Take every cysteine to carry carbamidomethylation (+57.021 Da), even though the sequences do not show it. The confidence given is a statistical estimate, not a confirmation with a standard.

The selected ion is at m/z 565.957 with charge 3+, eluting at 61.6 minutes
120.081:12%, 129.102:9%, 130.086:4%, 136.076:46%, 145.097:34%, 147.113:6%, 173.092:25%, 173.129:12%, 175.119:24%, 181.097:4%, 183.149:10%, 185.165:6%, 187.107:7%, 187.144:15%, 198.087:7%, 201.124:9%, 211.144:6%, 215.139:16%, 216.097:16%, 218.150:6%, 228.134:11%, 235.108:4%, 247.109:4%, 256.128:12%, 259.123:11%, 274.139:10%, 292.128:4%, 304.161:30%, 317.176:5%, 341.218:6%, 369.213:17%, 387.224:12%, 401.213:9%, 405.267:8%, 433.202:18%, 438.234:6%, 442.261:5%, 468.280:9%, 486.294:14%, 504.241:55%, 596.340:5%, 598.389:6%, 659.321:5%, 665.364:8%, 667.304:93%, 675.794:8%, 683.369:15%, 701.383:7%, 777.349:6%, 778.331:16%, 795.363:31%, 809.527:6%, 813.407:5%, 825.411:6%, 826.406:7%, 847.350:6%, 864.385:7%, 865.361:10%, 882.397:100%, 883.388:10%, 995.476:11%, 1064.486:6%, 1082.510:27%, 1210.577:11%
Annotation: 175.119 y1, 304.161 y2, 433.202 y3, 504.241 y4, 667.304 y5, 795.363 y6, 882.397 y7, 995.476 y8, 1082.510 y9, 1210.577 y10, 173.092 b2, 274.139 b3, 387.224 b4, 486.294 b5, 701.383 b7, 777.349 y6-H2O, 778.331 y6-NH3, 864.385 y7-H2O, 865.361 y7-NH3, 256.128 b3-H2O, 369.213 b4-H2O, 468.280 b5-H2O, 596.340 b6-H2O, 683.369 b7-H2O, 145.097 a2, 173.129 SL-CO internal, 187.144 TL-CO internal, 198.087 QS-H2O internal, 201.124 SL internal, 215.139 TL internal, 216.097 QS internal, 228.134 VQ internal, 235.108 YA internal, 292.128 QY internal, 341.218 LVQ internal, 136.076 imm. Y
Putative IDs:
1. TATLVQSLSQYAEER: 0.99
Mods: none
Chemical formula: C72H118N20O27
Calculated monoisotopic mass: 1694.8475 Da
Bond coverage: 13 of 14
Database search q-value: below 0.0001
Precursor neutral mass: 1694.849 Da
Order not fixed by the main ion series: T1-A2

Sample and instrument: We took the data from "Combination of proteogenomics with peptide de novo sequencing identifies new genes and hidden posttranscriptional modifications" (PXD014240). The sample originates from Sordaria macrospora. Conditions of this sample: strain: R19027 (wild type); genotype: wild type; genome: PRJNA391581; material: mycelium; time: 7 days; medium: BMM liquid medium; method: trypsin digestion, pH 8. Digestion enzyme: trypsin.